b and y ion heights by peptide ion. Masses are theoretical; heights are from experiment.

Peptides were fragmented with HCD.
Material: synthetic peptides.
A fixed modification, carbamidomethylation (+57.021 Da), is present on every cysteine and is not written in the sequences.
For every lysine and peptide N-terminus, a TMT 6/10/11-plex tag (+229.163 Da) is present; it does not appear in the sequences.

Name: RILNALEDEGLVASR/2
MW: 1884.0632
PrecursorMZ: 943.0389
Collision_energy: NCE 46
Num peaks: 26
175.119 100 y1
262.151 23 y2
333.188 21 y3
386.271 61 b1
432.257 12 y4
499.355 6 b2
520.327 18 b7 2+
545.341 6 y5
577.840 65 b8 2+
602.362 38 y6
612.439 8 b3
642.361 14 b9 2+
670.872 17 b10 2+
726.482 13 b4
731.405 48 y7
797.519 10 b5
846.432 9 y8
910.604 3 b6
975.474 2 y9
1039.646 7 b7
1088.558 3 y10
1154.673 21 b8
1159.595 3 y11
1273.638 3 y12
1283.716 4 b9
1340.737 7 b10

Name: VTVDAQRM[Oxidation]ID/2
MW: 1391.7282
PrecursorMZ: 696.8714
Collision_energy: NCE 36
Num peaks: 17
134.045 1 y1
247.129 6 y2
329.239 55 b1
394.164 1 y3
430.286 21 b2
500.293 56 b7 2+
529.355 15 b3
573.811 16 b8 2+
630.353 11 b9 2+
644.382 100 b4
678.324 1 y5
715.419 17 b5
749.361 15 y6
843.477 12 b6
864.388 1 y7
963.456 1 y8
1064.504 6 y9

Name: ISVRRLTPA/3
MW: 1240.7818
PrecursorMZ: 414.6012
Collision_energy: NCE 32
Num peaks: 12
187.108 100 y2
288.155 6 y3
343.232 33 b4 2+
357.224 1 y6 2+
406.759 3 y7 2+
421.282 12 b5 2+
430.286 11 b2
450.275 6 y8 2+
477.824 2 b6 2+
528.348 1 b7 2+
529.355 3 b3
557.341 4 y5

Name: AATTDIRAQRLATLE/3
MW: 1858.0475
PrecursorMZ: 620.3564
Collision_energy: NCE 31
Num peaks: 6
148.060 1 y1
261.145 2 y2
301.207 2 b1
372.244 1 b2
585.851 100 y10 2+
689.367 39 b5

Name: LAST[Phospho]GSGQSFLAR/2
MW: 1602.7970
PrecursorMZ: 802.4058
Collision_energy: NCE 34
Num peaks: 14
175.119 32 y1
246.156 6 y2
343.254 100 b1
359.240 3 y3
414.291 38 b2
501.323 12 b3
506.309 6 y4
593.341 5 y5
721.399 4 y6
778.421 8 y7
865.453 5 y8
922.474 36 y9
1358.656 2 b11
1429.693 2 b12

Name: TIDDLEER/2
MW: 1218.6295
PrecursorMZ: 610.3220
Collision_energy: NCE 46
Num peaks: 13
175.119 86 y1
304.162 58 y2
331.218 29 b1
433.204 6 y3
444.302 11 b2
546.288 45 y4
559.329 30 b3
661.315 25 y5
674.356 100 b4
776.342 5 y6
787.440 9 b5
889.426 4 y7
916.482 5 b6

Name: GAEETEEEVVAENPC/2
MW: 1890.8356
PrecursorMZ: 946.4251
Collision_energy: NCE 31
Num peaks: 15
179.048 12 y1
276.101 100 y2
390.144 11 y3
487.271 2 b3
590.224 2 y5
616.314 4 b4
717.362 4 b5
846.404 8 b6
975.447 7 b7
1104.489 20 b8
1203.558 16 b9
1302.626 11 b10
1373.663 5 b11
1502.706 4 b12
1616.749 3 b13

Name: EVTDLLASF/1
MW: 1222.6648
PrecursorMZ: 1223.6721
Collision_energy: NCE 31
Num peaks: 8
359.213 16 b1
458.281 16 b2
559.329 9 b3
674.356 100 b4
787.440 64 b5
900.524 53 b6
971.561 30 b7
1058.593 9 b8

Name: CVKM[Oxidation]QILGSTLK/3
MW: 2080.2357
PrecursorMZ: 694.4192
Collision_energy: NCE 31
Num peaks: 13
376.276 71 y1
390.201 14 b1
489.360 43 y2
561.314 29 b5 2+
590.407 29 y3
617.856 71 b6 2+
618.365 57 y9 2+
674.398 100 b7 2+
677.440 29 y4
734.461 100 y5
746.425 14 b9 2+
847.545 86 y6
960.629 14 y7

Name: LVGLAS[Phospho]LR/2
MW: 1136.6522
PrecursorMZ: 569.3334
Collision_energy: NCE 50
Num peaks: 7
175.119 100 y1
288.203 25 y2
343.254 78 b1
442.323 40 b2
499.344 91 b3
612.428 38 b4
683.465 10 b5

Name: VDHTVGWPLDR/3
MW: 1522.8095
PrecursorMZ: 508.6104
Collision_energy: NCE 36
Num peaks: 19
175.119 52 y1
250.645 13 y4 2+
290.146 5 y2
291.166 73 b3 2+
329.239 7 b1
341.690 52 b4 2+
391.224 3 b5 2+
403.230 11 y3
419.735 18 b6 2+
444.266 88 b2
500.283 93 y4
581.324 40 b3
682.372 11 b4
686.362 14 y5
743.383 100 y6
781.441 3 b5
838.462 11 b6
842.452 31 y7
943.500 8 y8

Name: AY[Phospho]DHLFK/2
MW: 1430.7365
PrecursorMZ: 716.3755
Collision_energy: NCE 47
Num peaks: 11
301.207 51 b1
376.276 70 y1
398.665 4 b4 2+
523.344 56 y2
544.237 21 b2
636.428 23 y3
659.264 100 b3
773.487 13 y4
796.323 31 b4
888.514 2 y5
909.407 6 b5

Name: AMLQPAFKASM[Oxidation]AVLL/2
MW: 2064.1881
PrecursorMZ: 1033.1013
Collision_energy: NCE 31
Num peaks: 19
245.186 2 y2
301.207 19 b1
432.248 33 b2
545.332 41 b3
673.390 100 b4
708.926 18 b9 2+
752.442 19 b10 2+
825.959 20 b11 2+
841.480 6 b6
861.478 41 b12 2+
911.012 75 b13 2+
967.554 45 b14 2+
988.549 5 b7
1077.654 2 y8
1224.722 2 y9
1345.807 2 b8
1392.812 20 y11
1503.876 2 b10
1520.871 5 y12

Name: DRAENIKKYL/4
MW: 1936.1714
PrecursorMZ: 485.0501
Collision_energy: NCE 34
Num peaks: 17
132.102 12 y1
251.153 32 b2 2+
286.671 4 b3 2+
295.165 11 y2
345.197 29 b1
351.193 54 b4 2+
408.214 20 b5 2+
429.259 5 b7 3+
464.756 8 b6 2+
505.344 100 y4 2+
531.668 49 y9 3+
561.886 49 y5 2+
618.908 71 y6 2+
643.385 9 b7 2+
652.423 38 y3
683.429 14 y7 2+
718.948 30 y8 2+